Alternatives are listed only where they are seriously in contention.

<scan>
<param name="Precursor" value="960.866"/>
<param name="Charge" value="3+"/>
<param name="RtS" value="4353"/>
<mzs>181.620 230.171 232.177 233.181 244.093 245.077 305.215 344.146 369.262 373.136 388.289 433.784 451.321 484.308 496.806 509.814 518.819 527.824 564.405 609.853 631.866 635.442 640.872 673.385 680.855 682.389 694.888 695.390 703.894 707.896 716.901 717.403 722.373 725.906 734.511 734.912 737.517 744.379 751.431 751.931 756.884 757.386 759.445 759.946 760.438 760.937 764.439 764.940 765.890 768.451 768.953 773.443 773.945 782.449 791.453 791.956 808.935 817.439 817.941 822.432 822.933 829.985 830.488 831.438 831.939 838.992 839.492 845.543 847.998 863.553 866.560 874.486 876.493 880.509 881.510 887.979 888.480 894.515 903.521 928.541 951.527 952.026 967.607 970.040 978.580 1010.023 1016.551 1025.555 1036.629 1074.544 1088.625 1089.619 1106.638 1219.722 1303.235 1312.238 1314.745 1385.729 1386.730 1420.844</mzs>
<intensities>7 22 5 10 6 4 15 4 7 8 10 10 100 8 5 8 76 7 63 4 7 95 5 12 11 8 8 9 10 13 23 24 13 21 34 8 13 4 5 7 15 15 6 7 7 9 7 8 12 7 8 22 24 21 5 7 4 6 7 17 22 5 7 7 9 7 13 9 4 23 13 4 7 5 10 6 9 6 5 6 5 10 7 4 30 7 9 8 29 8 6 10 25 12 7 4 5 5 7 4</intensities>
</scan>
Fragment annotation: 451.321 y1 +K[TMTpro]; 564.405 y2 +L; 635.442 y3 +A; 734.511 y4 +V; 863.553 y5 +E; 978.580 y6 +D; 1106.638 y7 +Q; 1219.722 y8 +I; 737.517 b1 +[TMTpro]-K[TMTpro]; 369.262 b1(2+); 866.560 b2 +E; 433.784 b2(2+); 967.607 b3 +T; 484.308 b3(2+); 680.855 b6(2+) +S[Phospho]PE; 831.438 b9(2+) +TSL; 887.979 b10(2+) +I; 845.543 y5-H2O; 1088.625 y7-H2O; 1089.619 y7-NH3; 1036.629 b4-H3PO4; 518.819 b4-H3PO4(2+); 631.866 b6-H3PO4(2+); 682.389 b7-H3PO4(2+); 722.373 b7-H2O(2+); 725.906 b8-H3PO4(2+); 765.890 b8-H2O(2+); 782.449 b9-H3PO4(2+); 822.432 b9-H2O(2+); 838.992 b10-H3PO4(2+); 244.093 int. QD; 245.077 int. DE; 344.146 int. DEV; 373.136 int. QDE; 305.215 cleaved tag; 822.933 b9-H2O(2+) isotope; 831.939 b9(2+) isotope; 839.492 b10-H3PO4(2+) isotope; 888.480 b10(2+) isotope
Top hit: [TMTpro]-K[TMTpro]ETS[Phospho]PETSLIQDEVALK[TMTpro], probability 99%
PTMs: a TMTpro tag on the N-terminus, a TMTpro tag on K1, phosphorylation on S4 and a TMTpro tag on K17
Species: Mus musculus
Neutral mass: 2879.576 Da
Stretches of unproven order: S4-E6, T7-L9

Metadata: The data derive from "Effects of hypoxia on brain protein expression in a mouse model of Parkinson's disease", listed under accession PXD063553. Organism: Mus musculus. The study tests whether chronic continuous hypoxia (11% oxygen) prevents neurodegeneration in a mouse Parkinson's disease model made by intrastriatal injection of alpha-synuclein preformed fibrils, with alpha-synuclein monomer as the control. Substantia nigra proteomes and phosphoproteomes from four groups (monomer or fibril injection, each under normoxia or hypoxia) were quantified by TMTpro multiplexing. Conditions of this sample: strain: C57BL/6J; material: substantia nigra; extract: phosphopeptide enrichment (Fe-NTA); method: TMTpro multiplex, Orbitrap LC-MS/MS; mixed conditions: alpha-synuclein monomer or preformed fibril injection, normoxia (21% oxygen) or hypoxia (11% oxygen). The sample was digested using trypsin. Ions fragmented via HCD.